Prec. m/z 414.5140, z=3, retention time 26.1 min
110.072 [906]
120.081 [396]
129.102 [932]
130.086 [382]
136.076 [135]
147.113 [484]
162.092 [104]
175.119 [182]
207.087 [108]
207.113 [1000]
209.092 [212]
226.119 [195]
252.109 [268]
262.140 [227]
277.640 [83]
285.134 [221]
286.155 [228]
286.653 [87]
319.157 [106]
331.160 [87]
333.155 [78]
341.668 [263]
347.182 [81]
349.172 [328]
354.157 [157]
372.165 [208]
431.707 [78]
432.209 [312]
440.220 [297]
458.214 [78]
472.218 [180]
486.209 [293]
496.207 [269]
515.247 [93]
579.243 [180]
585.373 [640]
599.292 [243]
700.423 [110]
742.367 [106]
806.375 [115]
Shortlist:
#1 SFHNLM(ox)M(ox)SDK (prob. 99%)
Modified residues: oxidation on M6 and oxidation on M7
Precursor mass error: -1.2 ppm
Species: Homo sapiens
Observed mass: 1240.520 Da
Marked peaks: 147.113 [y1] | 262.140 [y2] | 349.172 [y3] | 496.207 [y4] | 372.165 [b3] | 486.209 [b4] | 599.292 [b5] | 129.102 [y1-H2O] | 130.086 [y1-NH3] | 331.160 [y3-H2O] | 432.209 [y4-CH4SO] | 579.243 [y5-CH4SO] | 806.375 [y7-CH4SO] | 354.157 [b3-H2O] | 207.113 [a2] | 458.214 [a4] | 252.109 [int HN] | 285.134 [int FH] | 110.072 [immonium H] | 120.081 [immonium F]

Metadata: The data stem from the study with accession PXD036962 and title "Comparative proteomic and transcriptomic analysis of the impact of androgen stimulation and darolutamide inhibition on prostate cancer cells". The sample under study is from Homo sapiens. Sample details: strain: VCaP; material: prostate cancer cell line. Protease for the digest: trypsin. Instrument used: Q Exactive Plus. Fragmentation used: HCD.